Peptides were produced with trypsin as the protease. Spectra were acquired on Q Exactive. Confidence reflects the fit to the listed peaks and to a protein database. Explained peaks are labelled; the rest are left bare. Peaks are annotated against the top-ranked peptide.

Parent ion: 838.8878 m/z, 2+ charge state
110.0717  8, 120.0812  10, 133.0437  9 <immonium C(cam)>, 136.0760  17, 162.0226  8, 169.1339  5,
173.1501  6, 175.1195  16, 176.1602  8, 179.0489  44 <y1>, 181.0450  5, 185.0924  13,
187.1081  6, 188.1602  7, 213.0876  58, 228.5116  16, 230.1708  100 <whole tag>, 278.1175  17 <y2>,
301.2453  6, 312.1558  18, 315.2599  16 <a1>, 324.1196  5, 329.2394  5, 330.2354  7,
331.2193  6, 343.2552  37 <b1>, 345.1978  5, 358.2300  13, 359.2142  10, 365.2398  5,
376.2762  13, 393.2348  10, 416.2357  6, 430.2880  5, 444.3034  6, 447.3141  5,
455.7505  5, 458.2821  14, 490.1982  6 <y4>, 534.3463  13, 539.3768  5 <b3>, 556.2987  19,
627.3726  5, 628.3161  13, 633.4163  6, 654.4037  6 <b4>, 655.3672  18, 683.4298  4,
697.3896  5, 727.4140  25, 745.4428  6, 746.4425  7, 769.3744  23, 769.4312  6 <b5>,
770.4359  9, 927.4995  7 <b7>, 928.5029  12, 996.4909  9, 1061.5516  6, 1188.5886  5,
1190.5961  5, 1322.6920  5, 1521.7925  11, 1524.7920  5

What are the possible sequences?
[TMT6plex]-IPVDDTGMEPDVC[Carbamidomethyl]
Probability: 99%
Could also be: -

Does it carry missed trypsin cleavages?
None.

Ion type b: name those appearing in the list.
b1, b3, b4, b5 and b7.

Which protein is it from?
CTP synthase 1 (URA7, P28274), residues 131 to 143.

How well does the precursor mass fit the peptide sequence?
The error is -1.5 ppm, given a calculated m/z of 838.8891.